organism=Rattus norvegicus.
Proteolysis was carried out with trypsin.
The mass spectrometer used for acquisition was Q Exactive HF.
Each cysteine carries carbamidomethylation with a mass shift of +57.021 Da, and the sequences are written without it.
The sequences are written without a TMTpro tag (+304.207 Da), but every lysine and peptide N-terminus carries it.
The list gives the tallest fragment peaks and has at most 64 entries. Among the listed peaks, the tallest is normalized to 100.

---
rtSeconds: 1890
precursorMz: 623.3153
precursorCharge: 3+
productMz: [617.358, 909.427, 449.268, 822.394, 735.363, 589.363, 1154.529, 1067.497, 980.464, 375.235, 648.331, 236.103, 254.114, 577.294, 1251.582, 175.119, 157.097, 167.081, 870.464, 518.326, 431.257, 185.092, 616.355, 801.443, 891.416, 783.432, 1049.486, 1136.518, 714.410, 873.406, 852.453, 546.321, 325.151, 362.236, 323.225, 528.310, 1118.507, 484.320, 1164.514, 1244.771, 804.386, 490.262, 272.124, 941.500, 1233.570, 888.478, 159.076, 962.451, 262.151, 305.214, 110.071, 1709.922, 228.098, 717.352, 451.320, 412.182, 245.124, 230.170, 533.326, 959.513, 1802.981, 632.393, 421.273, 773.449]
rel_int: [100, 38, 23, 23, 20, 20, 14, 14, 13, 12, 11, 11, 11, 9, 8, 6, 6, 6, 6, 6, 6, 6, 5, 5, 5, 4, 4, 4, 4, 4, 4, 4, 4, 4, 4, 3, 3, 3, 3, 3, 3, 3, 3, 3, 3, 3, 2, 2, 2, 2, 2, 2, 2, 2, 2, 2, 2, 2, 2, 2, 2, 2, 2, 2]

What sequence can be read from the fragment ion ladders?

The neutral mass of the precursor (m/z 623.3153, 3+) is 1866.924 Da.

For the y series, read from the C-terminus and start from water plus a proton (19.018):
y1 175.119: +156.101 = R
y2 262.151: +87.032 = S
y3 375.235: +113.084 = L/I
y4 490.262: +115.027 = D
y5 577.294: +87.032 = S
y6 648.331: +71.037 = A
y7 735.363: +87.032 = S
y8 822.394: +87.031 = S
y9 909.427: +87.033 = S
y10 980.464: +71.037 = A
y11 1067.497: +87.033 = S
y12 1154.529: +87.032 = S
y13 1251.582: +97.053 = P
From the end of the y ladder to the whole peptide (MH+): 616.35 = a gap that this step does not resolve

Take a proton (1.007) as the start and read the b series from the N-terminus:
b1 362.236: +361.229 = G with the terminal +304.21
b2 449.268: +87.032 = S
b3 546.321: +97.053 = P
b4 617.358: +71.037 = A
b5 714.410: +97.052 = P
b6 801.443: +87.033 = S
b7 888.478: +87.035 = S
b8 959.513: +71.035 = A

Peptide: GSPAPSSASSSASDLSR | calculated mass: 1866.924 Da. Caveat: nothing in these steps tells L from I.

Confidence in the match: secure, 99%
Interpreted peaks:
175.12	y1
262.15	y2
375.24	y3
490.26	y4
577.29	y5
648.33	y6
735.36	y7
822.39	y8
909.43	y9
980.46	y10
1067.50	y11
1154.53	y12
1251.58	y13
362.24	b1
449.27	b2
546.32	b3
617.36	b4
714.41	b5
801.44	b6
888.48	b7
959.51	b8
245.12	y2-NH3
717.35	y7-H2O
804.39	y8-H2O
891.42	y9-H2O
962.45	y10-H2O
1049.49	y11-H2O
1136.52	y12-H2O
1233.57	y13-H2O
431.26	b2-H2O
528.31	b3-H2O
783.43	b6-H2O
870.46	b7-H2O
941.50	b8-H2O
421.27	a2
518.33	a3
589.36	a4
773.45	a6
157.10	int SP-CO
159.08	int SA
167.08	int SP-H2O
185.09	int SP
254.11	int PSS-H2O
272.12	int PSS
305.21	whole tag